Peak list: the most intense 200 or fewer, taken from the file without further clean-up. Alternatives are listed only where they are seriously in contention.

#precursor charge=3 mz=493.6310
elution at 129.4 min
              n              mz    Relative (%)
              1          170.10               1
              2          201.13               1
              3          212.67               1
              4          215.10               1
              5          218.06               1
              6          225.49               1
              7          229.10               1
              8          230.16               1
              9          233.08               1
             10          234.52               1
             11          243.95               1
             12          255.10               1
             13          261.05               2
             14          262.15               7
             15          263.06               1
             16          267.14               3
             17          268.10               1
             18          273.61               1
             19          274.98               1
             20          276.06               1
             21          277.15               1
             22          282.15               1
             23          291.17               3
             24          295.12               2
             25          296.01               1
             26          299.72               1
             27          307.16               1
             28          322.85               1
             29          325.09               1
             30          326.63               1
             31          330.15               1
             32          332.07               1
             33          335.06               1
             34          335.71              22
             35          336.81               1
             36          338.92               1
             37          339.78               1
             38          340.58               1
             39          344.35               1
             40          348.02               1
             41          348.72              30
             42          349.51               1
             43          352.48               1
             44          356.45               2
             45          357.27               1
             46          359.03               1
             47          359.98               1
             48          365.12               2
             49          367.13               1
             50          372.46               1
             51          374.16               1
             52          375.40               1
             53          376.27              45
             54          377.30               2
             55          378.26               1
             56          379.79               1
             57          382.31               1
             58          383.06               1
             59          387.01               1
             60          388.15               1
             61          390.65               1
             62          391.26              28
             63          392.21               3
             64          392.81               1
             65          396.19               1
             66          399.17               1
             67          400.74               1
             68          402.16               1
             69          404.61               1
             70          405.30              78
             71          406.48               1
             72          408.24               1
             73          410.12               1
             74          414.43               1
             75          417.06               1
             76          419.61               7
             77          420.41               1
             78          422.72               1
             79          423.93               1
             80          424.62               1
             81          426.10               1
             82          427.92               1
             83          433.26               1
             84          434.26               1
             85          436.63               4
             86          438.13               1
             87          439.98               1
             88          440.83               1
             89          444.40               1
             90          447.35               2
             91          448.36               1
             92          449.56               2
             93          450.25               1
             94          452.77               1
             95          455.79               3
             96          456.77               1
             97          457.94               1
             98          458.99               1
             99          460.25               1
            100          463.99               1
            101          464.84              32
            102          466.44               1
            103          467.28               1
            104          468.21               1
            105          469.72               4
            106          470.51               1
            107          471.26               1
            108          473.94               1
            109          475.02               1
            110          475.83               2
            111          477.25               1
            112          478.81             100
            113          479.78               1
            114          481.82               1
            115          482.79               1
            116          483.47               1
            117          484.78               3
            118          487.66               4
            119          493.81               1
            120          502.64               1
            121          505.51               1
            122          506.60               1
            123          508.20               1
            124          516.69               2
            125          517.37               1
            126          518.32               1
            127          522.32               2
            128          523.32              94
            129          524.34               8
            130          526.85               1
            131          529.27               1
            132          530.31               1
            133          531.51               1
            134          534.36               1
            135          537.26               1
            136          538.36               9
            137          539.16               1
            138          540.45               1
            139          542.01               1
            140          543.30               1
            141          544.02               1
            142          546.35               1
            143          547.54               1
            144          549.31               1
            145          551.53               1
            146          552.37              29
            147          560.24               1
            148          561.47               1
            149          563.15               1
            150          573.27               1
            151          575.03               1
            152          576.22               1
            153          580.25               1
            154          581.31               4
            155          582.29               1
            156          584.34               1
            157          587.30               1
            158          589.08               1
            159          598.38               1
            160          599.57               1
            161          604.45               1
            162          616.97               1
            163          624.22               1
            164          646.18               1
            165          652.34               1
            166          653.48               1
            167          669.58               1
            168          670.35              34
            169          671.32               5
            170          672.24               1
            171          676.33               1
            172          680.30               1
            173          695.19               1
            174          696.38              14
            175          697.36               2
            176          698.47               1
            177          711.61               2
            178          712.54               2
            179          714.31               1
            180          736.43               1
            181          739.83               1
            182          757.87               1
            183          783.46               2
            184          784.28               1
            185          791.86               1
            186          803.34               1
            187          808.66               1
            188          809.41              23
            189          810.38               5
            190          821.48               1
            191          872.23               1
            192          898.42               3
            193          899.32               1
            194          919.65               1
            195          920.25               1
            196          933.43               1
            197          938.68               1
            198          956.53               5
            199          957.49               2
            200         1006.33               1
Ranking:
1) [TMT6plex]-HTLDIFFK[TMT6plex] (secure, 99%)
PTMs: a TMT 6/10/11-plex tag on the N-terminus and a TMT 6/10/11-plex tag on K8
Chemical formula: C66[13C]8H113N13[15N]2O16
Matched intensity: 75%
Bonds covered: 5 of 7
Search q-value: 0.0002
Observed mass: 1477.871 Da
Residues whose order the peaks leave open: H1-L3
Marked peaks:
- 262.15: y2^2+
- 291.17: b3^2+
- 335.71: y3^2+
- 348.72: b4^2+
- 376.27: y1
- 377.30: y1 13C
- 405.30: b5^2+
- 469.72: b6-18^2+
- 478.81: b6^2+
- 487.66: precursor-18^3+
- 523.32: y2
- 524.34: y2 13C
- 552.37: b7^2+
- 581.31: b3
- 582.29: b3 13C
- 670.35: y3
- 671.32: y3 13C
- 696.38: b4
- 697.36: b4 13C
- 783.46: y4
- 784.28: y4 13C
- 809.41: b5
- 810.38: b5 13C
- 898.42: y5
- 899.32: y5 13C
- 956.53: b6
- 957.49: b6 13C

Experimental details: This sample is of Homo sapiens origin. The peptides come from proteins digested with trypsin. Peptides were fragmented with CID and the spectra were recorded on Orbitrap Fusion Lumos. Expect fragment mass errors of up to 0.5 m/z.